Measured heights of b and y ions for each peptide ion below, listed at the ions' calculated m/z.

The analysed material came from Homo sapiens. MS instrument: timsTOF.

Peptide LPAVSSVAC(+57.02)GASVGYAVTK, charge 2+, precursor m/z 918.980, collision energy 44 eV
211.1441	45	b2
248.1605	39	y2
282.1812	38	b3
347.2289	4	y3
381.2496	51	b4
418.2660	44	y4
468.2816	70	b5
555.3137	22	b6
581.3293	52	y5
638.3508	100	y6
654.3821	55	b7
725.4192	70	b8
737.4192	48	y7
824.4512	58	y8
885.4499	90	b9
895.4883	25	y9
942.4713	26	b10
952.5098	67	y10
1013.5084	38	b11
1100.5405	14	b12
1112.5405	46	y11
1183.5776	55	y12
1199.6089	12	b13
1256.6304	21	b14
1282.6460	10	y13
1369.6780	22	y14
1419.6937	7	b15
1456.7101	26	y15
1555.7784	16	y16
1626.8156	9	y17

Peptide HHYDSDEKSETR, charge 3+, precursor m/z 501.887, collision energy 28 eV
275.1251	61	b2
310.6718	100	y5++
492.2412	72	y4
553.2154	70	b4
755.2744	61	b6
951.4378	34	y8
1066.4647	51	y9

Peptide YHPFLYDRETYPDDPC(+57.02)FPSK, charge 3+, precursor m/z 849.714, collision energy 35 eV
301.1295	56	b2
331.1976	42	y3
735.3494	47	y6
743.3435	78	b11++
850.3763	97	y7
1075.4803	43	y17++
1124.0068	100	y18++

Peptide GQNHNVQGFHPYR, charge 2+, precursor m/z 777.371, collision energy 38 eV
435.2350	32	y3
437.1891	100	b4
551.2321	44	b5
572.2939	19	y4
776.3839	41	y6
778.3591	70	b7
904.4424	45	y7
1119.5078	19	b10
1254.6127	35	y10

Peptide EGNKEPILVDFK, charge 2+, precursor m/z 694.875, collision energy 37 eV
294.1812	100	y2
409.2082	50	y3
429.2092	62	b4
558.2518	69	b5
621.3607	57	y5
768.3887	99	b7
831.4975	77	y7
960.5400	63	y8
980.5411	18	b9
1095.5681	56	b10

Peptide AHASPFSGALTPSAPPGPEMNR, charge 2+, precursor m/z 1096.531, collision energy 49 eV
280.1404	10	b3
611.2936	32	b6
698.3256	6	b7
755.3471	41	b8
826.3842	26	b9
897.4247	44	y8
939.4683	14	b10
968.4619	38	y9
1040.5160	100	b11
1152.5466	7	y11
1295.6378	13	b14
1366.6783	20	y13